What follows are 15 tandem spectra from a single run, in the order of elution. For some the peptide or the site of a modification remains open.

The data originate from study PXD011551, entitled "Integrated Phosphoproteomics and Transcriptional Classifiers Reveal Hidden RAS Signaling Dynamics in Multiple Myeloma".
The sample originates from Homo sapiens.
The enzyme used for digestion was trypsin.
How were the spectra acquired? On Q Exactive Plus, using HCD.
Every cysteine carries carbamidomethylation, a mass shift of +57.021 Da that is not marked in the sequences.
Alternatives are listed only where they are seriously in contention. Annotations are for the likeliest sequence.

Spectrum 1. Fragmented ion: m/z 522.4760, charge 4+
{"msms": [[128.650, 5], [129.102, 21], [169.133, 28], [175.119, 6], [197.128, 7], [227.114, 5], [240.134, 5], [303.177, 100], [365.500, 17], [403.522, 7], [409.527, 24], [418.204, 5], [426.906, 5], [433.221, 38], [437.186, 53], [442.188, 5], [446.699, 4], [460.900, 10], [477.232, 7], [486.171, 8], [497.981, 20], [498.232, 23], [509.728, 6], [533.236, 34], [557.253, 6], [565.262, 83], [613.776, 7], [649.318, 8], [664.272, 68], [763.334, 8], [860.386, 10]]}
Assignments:
175.119 → y1 +R
303.177 → y2 +Q
418.204 → y3 +D
533.236 → y4 +D
664.272 → y5 +M
763.334 → y6 +V
860.386 → y7 +P
486.171 → b7²⁺
442.188 → b10³⁺ +QKP
437.186 → b7-H3PO4²⁺
565.262 → b9-H3PO4²⁺
497.981 → prec-H3PO4⁴⁺
169.133 → internal PV-CO
197.128 → internal PV
498.232 → prec-H3PO4⁴⁺ M+1
Candidate: S[Phospho]RSCREDQKPVMDDQR [55%]; SRS[Phospho]CREDQKPVMDDQR [40%]

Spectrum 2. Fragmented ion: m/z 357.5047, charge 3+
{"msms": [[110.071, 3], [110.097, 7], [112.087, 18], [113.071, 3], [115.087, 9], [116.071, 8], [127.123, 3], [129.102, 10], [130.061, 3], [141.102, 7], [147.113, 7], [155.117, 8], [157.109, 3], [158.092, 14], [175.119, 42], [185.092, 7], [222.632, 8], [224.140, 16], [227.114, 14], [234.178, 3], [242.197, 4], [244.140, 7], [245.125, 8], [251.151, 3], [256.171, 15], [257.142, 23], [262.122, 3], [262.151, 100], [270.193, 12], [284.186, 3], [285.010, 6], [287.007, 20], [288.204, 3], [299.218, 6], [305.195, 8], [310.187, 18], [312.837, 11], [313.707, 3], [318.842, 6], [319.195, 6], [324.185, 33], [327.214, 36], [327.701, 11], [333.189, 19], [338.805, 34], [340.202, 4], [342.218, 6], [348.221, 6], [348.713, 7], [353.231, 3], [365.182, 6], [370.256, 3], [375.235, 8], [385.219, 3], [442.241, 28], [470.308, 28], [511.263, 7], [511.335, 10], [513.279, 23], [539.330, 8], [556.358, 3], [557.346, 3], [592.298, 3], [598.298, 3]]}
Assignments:
175.119 → y1 +R
262.151 → y2 +S
375.235 → y3 +L
270.193 → b2 +RL
327.214 → b3 +G
442.241 → b4 +D
157.109 → y1-H2O
158.092 → y1-NH3
244.140 → y2-H2O
245.125 → y2-NH3
222.632 → y4-H3PO4²⁺
310.187 → b3-NH3
511.263 → b5-H2O
598.298 → b6-H3PO4
242.197 → a2
299.218 → a3
112.087 → immonium R-NH3
Candidate: RLGDSS[Phospho]LSR [65%]; RLGDS[Phospho]SLSR [35%]

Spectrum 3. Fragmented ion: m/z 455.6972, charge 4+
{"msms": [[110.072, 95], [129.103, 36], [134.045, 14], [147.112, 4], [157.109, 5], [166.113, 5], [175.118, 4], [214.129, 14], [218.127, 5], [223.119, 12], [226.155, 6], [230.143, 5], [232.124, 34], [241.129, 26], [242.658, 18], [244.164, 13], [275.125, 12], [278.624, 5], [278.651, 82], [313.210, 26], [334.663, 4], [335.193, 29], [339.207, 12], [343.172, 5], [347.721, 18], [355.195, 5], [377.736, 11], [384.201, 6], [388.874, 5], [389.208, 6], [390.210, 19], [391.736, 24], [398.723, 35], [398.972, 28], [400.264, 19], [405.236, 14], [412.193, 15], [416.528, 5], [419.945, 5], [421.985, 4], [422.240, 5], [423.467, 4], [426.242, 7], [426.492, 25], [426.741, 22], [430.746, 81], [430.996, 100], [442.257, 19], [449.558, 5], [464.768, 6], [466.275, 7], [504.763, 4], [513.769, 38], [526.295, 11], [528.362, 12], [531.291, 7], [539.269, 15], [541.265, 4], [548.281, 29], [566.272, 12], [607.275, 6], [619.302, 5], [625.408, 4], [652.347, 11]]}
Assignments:
134.045 → y1 +D
607.275 → y10²⁺
214.129 → b2 +RG
343.172 → b3 +E
412.193 → b4-H3PO4
566.272 → b6-H3PO4
619.302 → b11-H3PO4²⁺
110.072 → immonium H
Candidate: RGES[Phospho]PGLHHFHHVDD [90%]
PTMs: phosphorylation on S4
Order not fixed by the main ion series: R1-G2, S4-P5, G6-D14

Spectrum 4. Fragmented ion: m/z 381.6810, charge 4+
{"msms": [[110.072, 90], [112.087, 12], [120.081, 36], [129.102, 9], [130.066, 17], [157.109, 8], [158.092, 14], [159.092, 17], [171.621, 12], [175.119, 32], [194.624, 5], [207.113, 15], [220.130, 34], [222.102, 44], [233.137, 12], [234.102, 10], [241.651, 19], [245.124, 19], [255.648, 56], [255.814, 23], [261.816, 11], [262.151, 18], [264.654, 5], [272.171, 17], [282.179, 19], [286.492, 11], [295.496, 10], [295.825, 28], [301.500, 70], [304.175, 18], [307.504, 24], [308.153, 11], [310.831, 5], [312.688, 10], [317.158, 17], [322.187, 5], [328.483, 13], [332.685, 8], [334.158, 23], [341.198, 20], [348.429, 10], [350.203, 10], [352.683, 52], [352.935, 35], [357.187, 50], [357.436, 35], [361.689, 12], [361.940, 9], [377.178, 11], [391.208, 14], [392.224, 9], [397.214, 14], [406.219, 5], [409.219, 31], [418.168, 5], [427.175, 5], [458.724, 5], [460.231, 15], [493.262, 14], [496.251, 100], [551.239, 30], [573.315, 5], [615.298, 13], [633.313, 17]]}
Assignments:
175.119 → y1 +R
262.151 → y2 +S
409.219 → y3 +F
496.251 → y4 +S
633.313 → y5 +H
317.158 → y5²⁺
458.724 → y7²⁺ +PW
157.109 → b2²⁺ +RR
158.092 → y1-NH3
245.124 → y2-NH3
391.208 → y3-H2O
615.298 → y5-H2O
308.153 → y5-H2O²⁺
220.130 → b4-H3PO4²⁺
255.648 → b5-H3PO4²⁺
304.175 → b6-H3PO4²⁺
397.214 → b7-H3PO4²⁺
357.187 → prec-H3PO4⁴⁺
377.178 → prec-H2O⁴⁺
110.072 → immonium H
112.087 → immonium R-NH3
120.081 → immonium F
159.092 → immonium W
357.436 → prec-H3PO4⁴⁺ M+1
Candidate: RRGS[Phospho]APWHSFSR [99%]
PTMs: phosphorylation on S4
Order not fixed by the main ion series: G3-A5, P6-W7

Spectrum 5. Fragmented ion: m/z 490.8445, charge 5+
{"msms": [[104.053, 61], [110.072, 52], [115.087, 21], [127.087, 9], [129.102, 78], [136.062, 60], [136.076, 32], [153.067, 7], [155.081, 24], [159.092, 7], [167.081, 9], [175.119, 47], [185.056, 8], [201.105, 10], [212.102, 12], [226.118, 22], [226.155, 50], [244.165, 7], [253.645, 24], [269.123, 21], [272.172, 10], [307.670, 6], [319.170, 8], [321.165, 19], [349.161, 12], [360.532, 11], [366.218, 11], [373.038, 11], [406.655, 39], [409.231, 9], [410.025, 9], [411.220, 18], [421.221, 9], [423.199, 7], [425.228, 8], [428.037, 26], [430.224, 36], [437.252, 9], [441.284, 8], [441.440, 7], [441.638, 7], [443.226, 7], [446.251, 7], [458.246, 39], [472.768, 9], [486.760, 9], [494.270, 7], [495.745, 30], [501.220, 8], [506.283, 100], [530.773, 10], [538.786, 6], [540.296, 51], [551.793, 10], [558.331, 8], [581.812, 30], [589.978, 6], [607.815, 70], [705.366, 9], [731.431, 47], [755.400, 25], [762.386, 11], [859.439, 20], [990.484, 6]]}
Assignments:
175.119 → y1 +R
409.231 → y3 +PH
506.283 → y4 +P
253.645 → y4²⁺
731.431 → y6 +PK
366.218 → y6²⁺
540.296 → y10²⁺
360.532 → y10³⁺
990.484 → b12
495.745 → b12²⁺
581.812 → y11-H3PO4²⁺
201.105 → a2
212.102 → internal PGG
269.123 → internal PGGG
349.161 → internal PGGH
423.199 → internal PGGGPG
437.252 → internal PGGPK
494.270 → internal PKPGGG
104.053 → immonium M
110.072 → immonium H
Candidate: MPGGPKPGGGPGLST[Phospho]PGGHPKPPHR [85%]; other [15%]
PTMs: phosphorylation on T15
Order not fixed by the main ion series: M1-G12, L13-T15, P16-H19, P20-K21, P23-H24

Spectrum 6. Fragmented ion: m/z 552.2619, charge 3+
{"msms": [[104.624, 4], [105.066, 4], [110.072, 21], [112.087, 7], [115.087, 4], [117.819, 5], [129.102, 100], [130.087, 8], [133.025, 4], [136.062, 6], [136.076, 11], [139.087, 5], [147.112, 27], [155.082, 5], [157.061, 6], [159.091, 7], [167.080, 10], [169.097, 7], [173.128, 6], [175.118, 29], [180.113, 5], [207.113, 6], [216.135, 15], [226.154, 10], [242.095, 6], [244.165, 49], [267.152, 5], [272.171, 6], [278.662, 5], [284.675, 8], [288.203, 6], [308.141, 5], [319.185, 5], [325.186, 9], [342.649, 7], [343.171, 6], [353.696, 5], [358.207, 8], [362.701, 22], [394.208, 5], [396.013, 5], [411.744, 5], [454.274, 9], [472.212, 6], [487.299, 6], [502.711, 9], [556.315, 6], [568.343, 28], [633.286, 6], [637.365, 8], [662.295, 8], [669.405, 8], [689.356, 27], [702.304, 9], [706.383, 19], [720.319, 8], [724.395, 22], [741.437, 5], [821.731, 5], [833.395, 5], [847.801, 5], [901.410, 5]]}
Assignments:
147.112 → y1 +K
244.165 → y2 +P
358.207 → y3 +N
568.343 → y5 +PL
284.675 → y5²⁺
216.135 → b2 +SK
633.286 → b6
720.319 → b7 +S
833.395 → b8 +L
129.102 → y1-H2O
130.087 → y1-NH3
226.154 → y2-H2O
637.365 → y6-H3PO4
319.185 → y6-H3PO4²⁺
724.395 → y7-H3PO4
362.701 → y7-H3PO4²⁺
308.141 → b6-H2O²⁺
702.304 → b7-H2O
325.186 → internal PLN
Candidate: SKTDNSSLSS[Phospho]PLNPK [95%]
PTMs: phosphorylation on S10
Order not fixed by the main ion series: S1-K2, T3-S6, S9-S10, P11-L12

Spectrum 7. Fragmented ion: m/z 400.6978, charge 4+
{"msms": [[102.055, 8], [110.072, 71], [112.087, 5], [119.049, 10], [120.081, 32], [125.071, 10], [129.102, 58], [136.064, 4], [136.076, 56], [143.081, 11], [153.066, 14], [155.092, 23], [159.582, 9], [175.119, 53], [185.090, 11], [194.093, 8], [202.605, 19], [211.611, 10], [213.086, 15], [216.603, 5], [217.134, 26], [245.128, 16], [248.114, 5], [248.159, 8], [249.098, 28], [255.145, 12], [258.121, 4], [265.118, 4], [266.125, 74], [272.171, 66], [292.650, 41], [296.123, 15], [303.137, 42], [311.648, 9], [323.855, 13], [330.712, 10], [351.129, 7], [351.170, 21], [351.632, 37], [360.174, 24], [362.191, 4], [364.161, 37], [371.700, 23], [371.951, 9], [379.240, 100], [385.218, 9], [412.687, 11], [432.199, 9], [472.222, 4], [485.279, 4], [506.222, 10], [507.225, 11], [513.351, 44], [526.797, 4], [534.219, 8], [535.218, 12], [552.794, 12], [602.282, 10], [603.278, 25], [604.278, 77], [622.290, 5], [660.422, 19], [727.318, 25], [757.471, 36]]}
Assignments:
175.119 → y1 +R
272.171 → y2 +P
513.351 → y4 +LK
660.422 → y5 +F
330.712 → y5²⁺
757.471 → y6 +P
379.240 → y6²⁺
485.279 → y8²⁺ +PD
323.855 → y8³⁺
266.125 → b2 +HQ
255.145 → y2-NH3
526.797 → y9-H3PO4²⁺
248.114 → b2-H2O
249.098 → b2-NH3
432.199 → b4-H2O
216.603 → b4-H2O²⁺
185.090 → internal PS
213.086 → internal PD
217.134 → internal PF-CO
245.128 → internal PF
110.072 → immonium H
112.087 → immonium R-NH3
120.081 → immonium F
Candidate: HQPST[Phospho]PDPFLKPR [85%]; HQPS[Phospho]TPDPFLKPR [10%]
PTMs: phosphorylation on T5
Order not fixed by the main ion series: H1-Q2, P3-T5, P6-D7, L10-K11

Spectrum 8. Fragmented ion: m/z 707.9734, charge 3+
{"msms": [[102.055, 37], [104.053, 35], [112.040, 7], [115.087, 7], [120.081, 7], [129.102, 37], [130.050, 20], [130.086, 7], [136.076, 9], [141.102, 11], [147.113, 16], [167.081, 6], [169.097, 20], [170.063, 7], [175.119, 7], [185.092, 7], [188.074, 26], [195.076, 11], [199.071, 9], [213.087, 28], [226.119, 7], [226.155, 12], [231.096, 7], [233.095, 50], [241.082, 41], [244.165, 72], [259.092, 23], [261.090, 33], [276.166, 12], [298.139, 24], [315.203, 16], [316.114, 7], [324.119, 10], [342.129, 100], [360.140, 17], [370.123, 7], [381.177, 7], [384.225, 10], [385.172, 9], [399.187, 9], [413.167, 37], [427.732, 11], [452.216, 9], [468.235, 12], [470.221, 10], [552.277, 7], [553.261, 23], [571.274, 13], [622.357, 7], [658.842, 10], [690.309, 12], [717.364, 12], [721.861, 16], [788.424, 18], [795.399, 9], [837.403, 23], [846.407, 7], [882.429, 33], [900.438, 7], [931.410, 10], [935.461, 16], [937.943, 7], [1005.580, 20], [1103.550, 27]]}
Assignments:
147.113 → y1 +K
244.165 → y2 +P
658.842 → y12²⁺
931.410 → y17²⁺
261.090 → b2 +ME
129.102 → y1-H2O
130.086 → y1-NH3
226.155 → y2-H2O
721.861 → y14-H3PO4²⁺
795.399 → y15-H3PO4²⁺
882.429 → y17-H3PO4²⁺
233.095 → a2
102.055 → immonium E
104.053 → immonium M
120.081 → immonium F
Candidate: MESSFGS[Phospho]PSKQESSESLPK [40%]; MESSFGSPSKQES[Phospho]SESLPK [25%]; MESSFGSPSKQESS[Phospho]ESLPK [15%]; MESSFGSPSKQESSES[Phospho]LPK [10%]; other [10%]

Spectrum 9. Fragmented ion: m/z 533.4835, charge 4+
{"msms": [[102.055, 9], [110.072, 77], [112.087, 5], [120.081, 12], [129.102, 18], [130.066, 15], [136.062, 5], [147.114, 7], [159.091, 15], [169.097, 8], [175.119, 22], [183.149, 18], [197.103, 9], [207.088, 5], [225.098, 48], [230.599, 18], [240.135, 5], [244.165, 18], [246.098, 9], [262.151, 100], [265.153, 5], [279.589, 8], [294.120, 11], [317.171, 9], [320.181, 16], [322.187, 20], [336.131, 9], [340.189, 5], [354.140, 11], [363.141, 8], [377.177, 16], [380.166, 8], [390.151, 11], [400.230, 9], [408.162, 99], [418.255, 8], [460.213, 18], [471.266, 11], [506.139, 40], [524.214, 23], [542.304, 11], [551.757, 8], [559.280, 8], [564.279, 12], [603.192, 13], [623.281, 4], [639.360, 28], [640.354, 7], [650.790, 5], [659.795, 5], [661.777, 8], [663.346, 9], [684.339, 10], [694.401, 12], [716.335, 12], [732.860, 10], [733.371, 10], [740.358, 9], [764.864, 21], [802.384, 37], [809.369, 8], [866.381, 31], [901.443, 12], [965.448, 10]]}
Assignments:
175.119 → y1 +R
262.151 → y2 +S
377.177 → y3 +D
524.214 → y4 +M[Oxidation]
623.281 → y5 +V
866.381 → y7 +GW
965.448 → y8 +V
551.757 → y9²⁺ +H
659.795 → y11²⁺ +ES
716.335 → y12²⁺ +L
764.864 → y13²⁺ +P
225.098 → b2 +HS
506.139 → b4 +S[Phospho]N
603.192 → b5 +P
661.777 → b12²⁺
460.213 → y4-CH4SO
559.280 → y5-CH4SO
802.384 → y7-CH4SO
650.790 → y11-H2O²⁺
684.339 → y12-CH4SO²⁺
732.860 → y13-CH4SO²⁺
207.088 → b2-H2O
294.120 → b3-H3PO4
408.162 → b4-H3PO4
197.103 → a2
336.131 → internal ESH-H2O
340.189 → internal PLE
354.140 → internal ESH
564.279 → internal PLESH
663.346 → internal PLESHV
102.055 → immonium E
110.072 → immonium H
112.087 → immonium R-NH3
159.091 → immonium W
Candidate: HSS[Phospho]NPPLESHVGWVM[Oxidation]DSR [90%]; HS[Phospho]SNPPLESHVGWVM[Oxidation]DSR [10%]
PTMs: phosphorylation on S3 and oxidation on M15
Order not fixed by the main ion series: H1-S2, S3-N4, E8-S9

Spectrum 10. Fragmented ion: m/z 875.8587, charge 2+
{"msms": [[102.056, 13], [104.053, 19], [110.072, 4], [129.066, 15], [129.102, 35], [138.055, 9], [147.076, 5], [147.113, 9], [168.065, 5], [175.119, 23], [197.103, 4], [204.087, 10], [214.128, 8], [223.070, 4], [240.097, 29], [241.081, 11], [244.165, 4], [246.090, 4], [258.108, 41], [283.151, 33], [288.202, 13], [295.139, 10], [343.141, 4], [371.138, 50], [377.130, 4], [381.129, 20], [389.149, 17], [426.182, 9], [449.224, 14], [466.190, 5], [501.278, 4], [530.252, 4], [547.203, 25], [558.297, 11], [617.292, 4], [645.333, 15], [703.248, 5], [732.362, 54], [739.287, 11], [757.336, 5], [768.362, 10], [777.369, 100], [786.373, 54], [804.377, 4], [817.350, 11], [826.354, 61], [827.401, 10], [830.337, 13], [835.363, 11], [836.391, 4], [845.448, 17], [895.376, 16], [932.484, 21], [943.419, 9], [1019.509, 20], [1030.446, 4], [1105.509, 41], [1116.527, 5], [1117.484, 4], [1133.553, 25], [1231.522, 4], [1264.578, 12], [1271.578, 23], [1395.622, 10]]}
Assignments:
175.119 → y1 +R
288.202 → y2 +L
830.337 → y8
943.419 → y9 +I
1030.446 → y10 +S
1117.484 → y11 +S
1231.522 → y12 +N
258.108 → b2 +EQ
389.149 → b3 +M
501.278 → y5-H3PO4
558.297 → y6-H3PO4
645.333 → y7-H3PO4
732.362 → y8-H3PO4
845.448 → y9-H3PO4
932.484 → y10-H3PO4
1019.509 → y11-H3PO4
1133.553 → y12-H3PO4
1264.578 → y13-H3PO4
1395.622 → y14-H3PO4
240.097 → b2-H2O
241.081 → b2-NH3
371.138 → b3-H2O
703.248 → b6-H2O
102.056 → a1
246.090 → internal MN
377.130 → internal MMN
104.053 → immonium M
Candidate: EQMMNSSISSGSGS[Phospho]LR [55%]; EQMMNSSISSGS[Phospho]GSLR [40%]

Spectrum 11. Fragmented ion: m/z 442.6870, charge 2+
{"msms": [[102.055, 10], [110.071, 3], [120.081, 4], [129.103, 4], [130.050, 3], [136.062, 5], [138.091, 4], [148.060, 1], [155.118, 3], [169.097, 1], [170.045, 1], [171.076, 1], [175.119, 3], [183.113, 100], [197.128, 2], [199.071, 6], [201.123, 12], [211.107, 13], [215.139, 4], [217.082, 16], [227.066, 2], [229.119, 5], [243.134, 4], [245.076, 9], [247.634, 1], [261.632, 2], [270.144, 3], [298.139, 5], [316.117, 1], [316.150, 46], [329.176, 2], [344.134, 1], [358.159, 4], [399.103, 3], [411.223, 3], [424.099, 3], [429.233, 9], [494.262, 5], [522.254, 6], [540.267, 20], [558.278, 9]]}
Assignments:
148.060 → y1 +E
229.119 → b2 +EV
358.159 → b3 +E
130.050 → y1-H2O
217.082 → y2-H3PO4
316.150 → y3-H3PO4
429.233 → y4-H3PO4
558.278 → y5-H3PO4
211.107 → b2-H2O
102.055 → a1
201.123 → a2
Candidate: EVELVS[Phospho]E [99%]
PTMs: phosphorylation on S6
Order not fixed by the main ion series: E1-V2, L4-S6

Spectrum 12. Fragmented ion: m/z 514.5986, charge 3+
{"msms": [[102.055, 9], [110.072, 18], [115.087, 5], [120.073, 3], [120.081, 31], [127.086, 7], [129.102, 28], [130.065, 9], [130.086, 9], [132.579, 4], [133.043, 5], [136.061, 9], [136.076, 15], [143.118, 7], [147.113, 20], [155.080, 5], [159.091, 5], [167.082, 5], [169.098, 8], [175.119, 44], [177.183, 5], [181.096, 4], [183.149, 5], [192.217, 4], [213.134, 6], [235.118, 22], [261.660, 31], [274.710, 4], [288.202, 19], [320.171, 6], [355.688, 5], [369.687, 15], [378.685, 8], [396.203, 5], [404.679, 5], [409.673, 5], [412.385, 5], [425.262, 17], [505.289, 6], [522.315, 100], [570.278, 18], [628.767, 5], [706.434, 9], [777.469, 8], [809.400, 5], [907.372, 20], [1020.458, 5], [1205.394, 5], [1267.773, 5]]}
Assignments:
175.119 → y1 +R
288.202 → y2 +L
425.262 → y3 +H
213.134 → y3²⁺
522.315 → y4 +P
261.660 → y4²⁺
706.434 → y6 +AI
777.469 → y7 +A
907.372 → b8
1020.458 → b9 +I
505.289 → y4-NH3
570.278 → b5-H3PO4
369.687 → b7-H3PO4²⁺
409.673 → b7-H2O²⁺
809.400 → b8-H3PO4
169.098 → internal PA
235.118 → internal PH
110.072 → immonium H
159.091 → immonium W
Candidate: TGRS[Phospho]WPAAIPHLR [80%]; T[Phospho]GRSWPAAIPHLR [15%]

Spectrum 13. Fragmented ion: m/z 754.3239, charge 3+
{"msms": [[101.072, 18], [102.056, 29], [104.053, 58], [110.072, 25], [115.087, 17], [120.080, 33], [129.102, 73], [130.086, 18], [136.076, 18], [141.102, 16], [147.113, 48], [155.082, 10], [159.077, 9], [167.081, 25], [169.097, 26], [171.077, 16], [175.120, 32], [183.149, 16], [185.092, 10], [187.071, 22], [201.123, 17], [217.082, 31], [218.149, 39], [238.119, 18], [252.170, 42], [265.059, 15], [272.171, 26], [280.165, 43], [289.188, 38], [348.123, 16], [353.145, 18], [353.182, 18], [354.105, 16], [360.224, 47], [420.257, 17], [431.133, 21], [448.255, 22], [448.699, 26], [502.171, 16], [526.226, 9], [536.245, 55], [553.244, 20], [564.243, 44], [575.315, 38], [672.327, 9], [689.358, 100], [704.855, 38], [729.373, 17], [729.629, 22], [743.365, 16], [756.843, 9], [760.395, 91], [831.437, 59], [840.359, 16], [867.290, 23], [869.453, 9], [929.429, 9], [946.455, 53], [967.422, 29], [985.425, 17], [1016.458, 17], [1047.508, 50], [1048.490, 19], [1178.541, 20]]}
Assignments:
147.113 → y1 +K
218.149 → y2 +A
289.188 → y3 +A
360.224 → y4 +A
575.315 → y6 +SQ
689.358 → y7 +N
760.395 → y8 +A
831.437 → y9 +A
946.455 → y10 +D
1047.508 → y11 +T
1178.541 → y12 +M
354.105 → b3 +VSS[Phospho]
564.243 → b5 +PL
129.102 → y1-H2O
130.086 → y1-NH3
201.123 → y2-NH3
672.327 → y7-NH3
743.365 → y8-NH3
929.429 → y10-NH3
840.359 → y17-H2O²⁺
169.097 → b2-H2O
353.182 → b4-H3PO4
536.245 → a5
159.077 → internal SA
167.081 → internal PS-H2O
185.092 → internal PS
187.071 → internal DA
217.082 → internal TD
265.059 → internal S[Phospho]P
348.123 → internal MTD
101.072 → immonium Q
104.053 → immonium M
Candidate: VSS[Phospho]PLPS[Phospho]PSAMTDAANSQAAAK [45%]; VS[Phospho]SPLPS[Phospho]PSAMTDAANSQAAAK [30%]; VSS[Phospho]PLPSPS[Phospho]AMTDAANSQAAAK [10%]; VS[Phospho]SPLPSPS[Phospho]AMTDAANSQAAAK [5%]

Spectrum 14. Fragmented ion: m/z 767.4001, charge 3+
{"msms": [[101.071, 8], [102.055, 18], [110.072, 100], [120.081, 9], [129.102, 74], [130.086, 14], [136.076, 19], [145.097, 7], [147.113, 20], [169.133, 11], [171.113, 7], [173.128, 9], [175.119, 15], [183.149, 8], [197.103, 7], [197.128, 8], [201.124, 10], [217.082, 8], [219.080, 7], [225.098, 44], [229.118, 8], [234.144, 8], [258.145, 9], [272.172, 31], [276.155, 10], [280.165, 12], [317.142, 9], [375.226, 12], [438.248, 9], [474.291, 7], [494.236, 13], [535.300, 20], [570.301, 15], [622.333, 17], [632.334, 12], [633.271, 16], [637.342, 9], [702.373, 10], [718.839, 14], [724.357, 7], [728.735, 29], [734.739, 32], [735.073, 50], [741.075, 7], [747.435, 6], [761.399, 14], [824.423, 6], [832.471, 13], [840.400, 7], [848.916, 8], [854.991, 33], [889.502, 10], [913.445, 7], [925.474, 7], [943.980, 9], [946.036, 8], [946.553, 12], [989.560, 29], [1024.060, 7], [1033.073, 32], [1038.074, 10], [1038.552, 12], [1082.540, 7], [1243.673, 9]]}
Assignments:
175.119 → y1 +R
632.334 → y6
1243.673 → y12
622.333 → y12²⁺
854.991 → y16²⁺
1038.552 → y19²⁺ +SIS[Phospho]
225.098 → b2 +HS
889.502 → y17-H3PO4²⁺
946.036 → y18-H3PO4²⁺
989.560 → y19-H3PO4²⁺
1033.073 → y20-H3PO4²⁺
494.236 → b5-H3PO4
197.103 → a2
734.739 → prec-H3PO4³⁺
761.399 → prec-H2O³⁺
258.145 → internal SLG
102.055 → immonium E
110.072 → immonium H
735.073 → prec-H3PO4³⁺ M+1
Candidate: HSSIS[Phospho]PVRLPLNSSLGAELSR [90%]
PTMs: phosphorylation on S5
Order not fixed by the main ion series: H1-S2, S3-S5, P6-L9, P10-L15, G16-S20

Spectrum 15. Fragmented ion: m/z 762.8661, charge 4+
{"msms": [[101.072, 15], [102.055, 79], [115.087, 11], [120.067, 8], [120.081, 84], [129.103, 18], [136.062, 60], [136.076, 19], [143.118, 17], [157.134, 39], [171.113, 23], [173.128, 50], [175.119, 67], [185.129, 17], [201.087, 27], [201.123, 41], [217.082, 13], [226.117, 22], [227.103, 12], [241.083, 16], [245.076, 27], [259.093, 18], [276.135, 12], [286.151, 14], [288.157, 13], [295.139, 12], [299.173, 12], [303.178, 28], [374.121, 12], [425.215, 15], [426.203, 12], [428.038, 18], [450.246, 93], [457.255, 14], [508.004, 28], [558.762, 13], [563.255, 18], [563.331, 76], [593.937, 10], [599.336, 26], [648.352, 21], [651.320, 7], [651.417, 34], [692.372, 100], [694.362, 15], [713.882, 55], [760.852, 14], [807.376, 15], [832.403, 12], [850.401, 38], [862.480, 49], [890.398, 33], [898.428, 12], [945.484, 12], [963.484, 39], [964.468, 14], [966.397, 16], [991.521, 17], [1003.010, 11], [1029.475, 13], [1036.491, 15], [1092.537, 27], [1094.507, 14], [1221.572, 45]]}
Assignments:
175.119 → y1 +R
303.178 → y2 +Q
450.246 → y3 +F
563.331 → y4 +L
692.372 → y5 +E
862.480 → y7 +VA
991.521 → y8 +E
201.123 → b2 +SL
288.157 → b3 +S
966.397 → b9
807.376 → b15²⁺
286.151 → y2-NH3
898.428 → b17-H2O²⁺
173.128 → a2
374.121 → internal DEE
425.215 → internal PQAQ
648.352 → internal PPRPAE
101.072 → immonium Q
102.055 → immonium E
120.081 → immonium F
Candidate: SLSSS[Phospho]PQAQPPRPAELSDEEVAELFQR [70%]; SLSS[Phospho]SPQAQPPRPAELSDEEVAELFQR [15%]; other [15%]